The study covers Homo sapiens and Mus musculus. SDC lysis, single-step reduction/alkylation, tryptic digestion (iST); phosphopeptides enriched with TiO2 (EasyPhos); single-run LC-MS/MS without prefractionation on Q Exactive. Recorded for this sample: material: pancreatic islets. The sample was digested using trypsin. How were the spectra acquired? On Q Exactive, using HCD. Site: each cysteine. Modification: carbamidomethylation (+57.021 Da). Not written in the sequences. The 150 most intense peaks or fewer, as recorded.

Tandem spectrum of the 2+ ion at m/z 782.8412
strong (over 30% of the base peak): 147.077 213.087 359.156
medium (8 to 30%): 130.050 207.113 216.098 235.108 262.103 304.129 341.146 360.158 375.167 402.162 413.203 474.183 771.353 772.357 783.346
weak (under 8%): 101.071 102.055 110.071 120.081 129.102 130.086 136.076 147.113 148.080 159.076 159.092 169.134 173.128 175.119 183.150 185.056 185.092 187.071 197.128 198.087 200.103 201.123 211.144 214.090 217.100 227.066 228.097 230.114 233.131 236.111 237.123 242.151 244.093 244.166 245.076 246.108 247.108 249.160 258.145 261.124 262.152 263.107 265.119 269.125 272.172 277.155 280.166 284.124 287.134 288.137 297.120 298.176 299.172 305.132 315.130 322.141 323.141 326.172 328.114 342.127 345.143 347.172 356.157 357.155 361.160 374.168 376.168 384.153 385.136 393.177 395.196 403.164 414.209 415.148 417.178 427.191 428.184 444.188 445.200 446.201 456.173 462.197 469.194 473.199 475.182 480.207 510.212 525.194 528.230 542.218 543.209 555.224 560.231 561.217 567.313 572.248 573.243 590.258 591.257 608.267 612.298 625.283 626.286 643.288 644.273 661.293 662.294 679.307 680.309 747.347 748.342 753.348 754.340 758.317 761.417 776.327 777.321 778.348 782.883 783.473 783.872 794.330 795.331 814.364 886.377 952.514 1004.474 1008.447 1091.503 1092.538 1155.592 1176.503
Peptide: SFSASQADPLSDPDQ
Certainty: confident
Close rivals: n/a
Mods: none
Theoretical neutral mass: 1563.6689 Da
Share of listed intensity explained: 75%
Backbone bonds with an ion: 12 of 14
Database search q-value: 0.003
Peptide ends: one end was not made by the enzyme
Order taken from the database: S1-F2, P9-L10
Ions assigned: 101.071 is immonium Q; 120.081 is immonium F; 130.050 is y1-NH3; 147.077 is y1; 148.080 is y1 iso1; 159.076 is int SA; 173.128 is int LS-CO; 183.150 is int PL-CO; 185.092 is int DP-CO; 187.071 is int AD; 198.087 is int SQ-H2O; 200.103 is int QA; 201.123 is int LS; 207.113 is a2; 211.144 is int PL; 213.087 is int DP; 214.090 is int DP iso1; 216.098 is int SQ; 217.100 is int SQ iso1; 228.097 is int SAS-H2O; 235.108 is b2; 236.111 is b2 iso1; 244.093 is y2-H2O; 245.076 is y2-NH3; 246.108 is int SAS; 262.103 is y2; 263.107 is y2 iso1; 269.125 is int ASQ-H2O; 280.166 is int PLS-H2O; 284.124 is int ADP; 287.134 is int ASQ; 298.176 is int PLS; 304.129 is b3-H2O; 305.132 is b3-H2O iso1; 315.130 is int QAD; 322.141 is b3; 323.141 is b3 iso1; 326.172 is int DPL; 328.114 is int DPD; 341.146 is y3-H2O; 342.127 is y3-NH3; 359.156 is y3; 360.158 is y3 iso1; 361.160 is y3 iso2; 374.168 is int SASQ; 375.167 is b4-H2O; 376.168 is b4-H2O iso1; 393.177 is b4; 402.162 is int SQAD; 403.164 is int SQAD iso1; 413.203 is int DPLS; 414.209 is int DPLS iso1; 415.148 is int SDPD; 456.173 is y4-H2O; 462.197 is b5-H2O; 474.183 is y4; 480.207 is b5; 543.209 is y5-H2O; 561.217 is y5; 590.258 is b6-H2O; 591.257 is b6-H2O iso1; 608.267 is b6; 625.283 is int PLSDPD; 626.286 is int PLSDPD iso1; 661.293 is b7-H2O; 662.294 is b7-H2O iso1; 679.307 is b7; 680.309 is b7 iso1; 753.348 is y7-H2O; 771.353 is y7; 772.357 is y7 iso1; 776.327 is b8-H2O; 794.330 is b8; 795.331 is b8 iso1; 886.377 is y8; 1004.474 is b10; 1091.503 is b11